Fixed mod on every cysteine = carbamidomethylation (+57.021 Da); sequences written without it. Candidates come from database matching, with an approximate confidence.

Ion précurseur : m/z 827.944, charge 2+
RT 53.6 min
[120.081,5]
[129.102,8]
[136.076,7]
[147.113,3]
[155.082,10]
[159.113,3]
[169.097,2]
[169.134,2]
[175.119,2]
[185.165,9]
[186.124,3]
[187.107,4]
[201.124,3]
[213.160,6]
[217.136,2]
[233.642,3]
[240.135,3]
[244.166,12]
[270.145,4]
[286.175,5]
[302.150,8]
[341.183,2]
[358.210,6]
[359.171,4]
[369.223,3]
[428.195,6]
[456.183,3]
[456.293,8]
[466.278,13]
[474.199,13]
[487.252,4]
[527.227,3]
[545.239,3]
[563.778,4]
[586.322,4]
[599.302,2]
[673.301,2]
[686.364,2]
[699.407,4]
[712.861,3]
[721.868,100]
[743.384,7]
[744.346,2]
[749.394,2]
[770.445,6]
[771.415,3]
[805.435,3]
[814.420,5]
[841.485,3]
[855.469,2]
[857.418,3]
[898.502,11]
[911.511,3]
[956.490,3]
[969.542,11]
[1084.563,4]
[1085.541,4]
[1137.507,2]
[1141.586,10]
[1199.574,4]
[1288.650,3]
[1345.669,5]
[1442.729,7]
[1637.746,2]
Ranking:
1. IVPGFGDAGAALVENPK: 0.99
PTMs: none | Elemental formula: C75H119N19O23 | Intensity explained: 69% | Bond coverage: 16 of 16 | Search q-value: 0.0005 | Protein's organism: Psylliodes chrysocephalus | Termini: one end was not made by the enzyme | Order not shown by the fragments: none
Interpreted peaks:
120.081 → immonium F
129.102 → y1-H2O
147.113 → y1
155.082 → internal-PG
185.165 → a2
213.160 → b2
244.166 → y2
302.150 → internal-PGF
341.183 → y3-NH3
358.210 → y3
359.171 → internal-PGFG
474.199 → internal-PGFGD
487.252 → y4
545.239 → internal-PGFGDA
586.322 → y5
686.364 → b7
699.407 → y6
712.861 → y15-H2O++
721.868 → y15++
770.445 → y7
771.415 → y16++
814.420 → b9
841.485 → y8
898.502 → y9
956.490 → b11
969.542 → y10
1084.563 → y11
1141.586 → y12
1288.650 → y13
1345.669 → y14
1442.729 → y15

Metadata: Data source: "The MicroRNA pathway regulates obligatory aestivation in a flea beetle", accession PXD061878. Organism(s): Psylliodes chrysocephalus. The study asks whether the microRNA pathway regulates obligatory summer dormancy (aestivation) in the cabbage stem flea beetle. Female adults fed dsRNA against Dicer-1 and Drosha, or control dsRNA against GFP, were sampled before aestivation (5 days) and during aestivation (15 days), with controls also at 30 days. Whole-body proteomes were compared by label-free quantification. Sample details: material: whole body, adult females (pool of 4). Peptides were produced with trypsin as the protease. Fragmentation was carried out by HCD, with Q Exactive as the instrument.